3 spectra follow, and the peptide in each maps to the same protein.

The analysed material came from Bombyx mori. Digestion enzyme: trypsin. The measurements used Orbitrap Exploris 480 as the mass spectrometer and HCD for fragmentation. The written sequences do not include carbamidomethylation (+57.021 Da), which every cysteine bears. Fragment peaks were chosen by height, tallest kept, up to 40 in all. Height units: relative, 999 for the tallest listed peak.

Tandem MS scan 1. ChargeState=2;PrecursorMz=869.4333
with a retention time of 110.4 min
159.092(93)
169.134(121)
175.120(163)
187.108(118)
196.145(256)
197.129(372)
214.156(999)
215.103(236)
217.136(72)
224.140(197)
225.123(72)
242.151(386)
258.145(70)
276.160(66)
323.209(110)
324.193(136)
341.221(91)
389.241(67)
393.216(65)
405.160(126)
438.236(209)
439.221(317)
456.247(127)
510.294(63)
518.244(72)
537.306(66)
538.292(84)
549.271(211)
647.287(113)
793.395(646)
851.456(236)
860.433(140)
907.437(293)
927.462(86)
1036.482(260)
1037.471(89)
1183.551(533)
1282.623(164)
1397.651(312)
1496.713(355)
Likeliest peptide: QIVDVFENPFCLEK
Probability: 0.99
Could also be: none found
Peaks accounted for:
187.108: VD-CO internal
214.156: a2
215.103: VD internal
224.140: b2-H2O
225.123: b2-NH3
242.151: b2
258.145: y2-H2O
276.160: y2
323.209: b3-H2O
324.193: b3-NH3
341.221: b3
389.241: y3
405.160: PFC internal
438.236: b4-H2O
439.221: b4-NH3
456.247: b4
518.244: PFCL internal
537.306: b5-H2O
538.292: b5-NH3
549.271: y4
647.287: PFCLE internal
793.395: y6
860.433: parent-H2O²⁺
907.437: y7
927.462: b8-H2O
1036.482: y8
1183.551: y9
1282.623: y10
1397.651: y11
1496.713: y12

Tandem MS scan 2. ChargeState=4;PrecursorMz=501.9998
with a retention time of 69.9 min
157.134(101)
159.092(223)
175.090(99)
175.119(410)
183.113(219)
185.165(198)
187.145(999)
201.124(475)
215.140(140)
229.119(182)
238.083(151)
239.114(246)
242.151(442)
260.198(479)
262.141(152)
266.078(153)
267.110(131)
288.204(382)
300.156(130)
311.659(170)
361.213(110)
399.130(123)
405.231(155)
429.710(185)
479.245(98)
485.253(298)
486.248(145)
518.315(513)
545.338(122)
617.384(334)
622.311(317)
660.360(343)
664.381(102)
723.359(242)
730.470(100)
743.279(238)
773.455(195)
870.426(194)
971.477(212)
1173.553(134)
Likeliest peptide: TLTHEHLAMTFTHFYR
Probability: 0.99
Could also be: none found
Peaks accounted for:
175.119: y1
187.145: a2
215.140: b2
311.659: y4²⁺
485.253: y3
622.311: y4
723.359: y5
870.426: y6
971.477: y7
1173.553: y9

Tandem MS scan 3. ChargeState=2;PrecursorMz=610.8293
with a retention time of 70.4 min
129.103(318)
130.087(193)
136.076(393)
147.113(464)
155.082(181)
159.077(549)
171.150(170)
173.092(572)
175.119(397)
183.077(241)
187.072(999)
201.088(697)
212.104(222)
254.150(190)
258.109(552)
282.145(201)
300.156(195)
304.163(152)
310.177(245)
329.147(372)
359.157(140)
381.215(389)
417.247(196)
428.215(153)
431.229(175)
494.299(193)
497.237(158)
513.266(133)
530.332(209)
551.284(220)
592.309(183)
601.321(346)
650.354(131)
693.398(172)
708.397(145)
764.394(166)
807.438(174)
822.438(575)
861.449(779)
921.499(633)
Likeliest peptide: EAVVNDVIAYK
Probability: 0.99
Could also be: none found
Peaks accounted for:
129.103: y1-H2O
130.087: y1-NH3
136.076: immonium Y
147.113: y1
173.092: a2
183.077: b2-H2O
201.088: b2
282.145: b3-H2O
300.156: b3
310.177: y2
329.147: VND internal
381.215: y3
428.215: VVND internal
494.299: y4
513.266: b5
708.397: y6
822.438: y7
921.499: y8
Apparently also in the isolation window: DAATPNVADAFK, charge 2, m/z 610.30; its peaks: b2 187.072, b3 258.109, b4 359.157, y5 551.284, y6 650.354, y7 764.394, y8 861.449

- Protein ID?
  Phosphotriesterase-related protein (100526775, E5LAN2).

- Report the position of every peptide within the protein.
  TLTHEHLAMTFTHFYR (20-35), QIVDVFENPFCLEK (40-53), EAVVNDVIAYK (77-87).

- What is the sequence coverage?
  Out of 350 residues, 41; that is 12%.